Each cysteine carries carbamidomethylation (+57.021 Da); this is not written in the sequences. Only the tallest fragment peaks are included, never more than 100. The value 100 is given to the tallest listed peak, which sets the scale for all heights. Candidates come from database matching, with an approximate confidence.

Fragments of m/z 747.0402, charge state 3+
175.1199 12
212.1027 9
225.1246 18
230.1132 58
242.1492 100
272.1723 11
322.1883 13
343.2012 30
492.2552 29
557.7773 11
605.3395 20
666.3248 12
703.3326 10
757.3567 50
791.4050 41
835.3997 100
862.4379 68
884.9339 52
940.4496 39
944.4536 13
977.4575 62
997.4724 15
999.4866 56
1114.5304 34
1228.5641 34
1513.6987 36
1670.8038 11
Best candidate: LQTQVGVGDINHDAGEIGYPR - almost certain
Mods: none
Chemical formula: C96H151N29O33
Precursor mass error: -1.8 ppm
Share of listed intensity explained: 92%
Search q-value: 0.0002
Stretches of unproven order: L1-Q2, G6-V7, G8-I10, G15-E16, G18-Y19
Assigned peaks:
- y1, 175.12
- internal QT-H2O, 212.10
- b2-NH3, 225.12
- internal QT, 230.11
- b2, 242.15
- y2, 272.17
- b3, 343.20
- y4, 492.26
- y10++, 557.78
- y5, 605.34
- y14++, 757.36
- y7, 791.41
- y16++, 835.40
- y8, 862.44
- y17++, 884.93
- y18-NH3++, 940.45
- y9, 977.46
- y19++, 999.49
- y10, 1114.53
- y11, 1228.56
- y14, 1513.70

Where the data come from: Bead-beating extraction, short SDS-PAGE band, reduction and alkylation, trypsin digestion; nanoLC on C18, 60 min gradient, Q Exactive HF data-dependent top20. The sample: organism: biofilm bacterial community (Sphingomonas, Caulobacter, Acidovorax); material: biofilm scraped from pool wall; setting: storage pool for radioactive materials in a nuclear facility. The digest was prepared with trypsin. Run on Q Exactive HF.